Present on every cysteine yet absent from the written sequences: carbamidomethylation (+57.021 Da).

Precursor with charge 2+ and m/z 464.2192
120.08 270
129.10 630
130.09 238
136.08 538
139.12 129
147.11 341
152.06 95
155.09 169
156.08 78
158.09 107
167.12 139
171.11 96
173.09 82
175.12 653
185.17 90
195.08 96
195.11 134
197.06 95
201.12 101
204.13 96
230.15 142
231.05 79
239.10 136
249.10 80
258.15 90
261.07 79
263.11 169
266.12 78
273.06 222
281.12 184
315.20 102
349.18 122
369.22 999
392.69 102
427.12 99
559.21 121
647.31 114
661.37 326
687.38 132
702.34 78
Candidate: (+42.01)-THYDPPR
Conf.: 0.90
PTMs: acetylation on the N-terminus
Mass error: -0.8 ppm
Explained intensity: 39%
Order taken from the database: Y3-D4
Peak annotations: 369.22 y3, 175.12 y1, 136.08 Y immonium, 281.12 b2, 263.11 b2-H2O, 559.21 b4, 647.31 y5, 158.09 y1-NH3, 392.69 y6++

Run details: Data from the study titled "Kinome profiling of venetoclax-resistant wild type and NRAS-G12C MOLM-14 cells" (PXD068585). Sample species: Homo sapiens. The sample: strain: MOLM-14; material: cells; genotype: NRAS G12C; extract: multiplexed kinase inhibitor bead enrichment. Proteins were cut into peptides with trypsin. How were the spectra acquired? On Q Exactive HF, using HCD.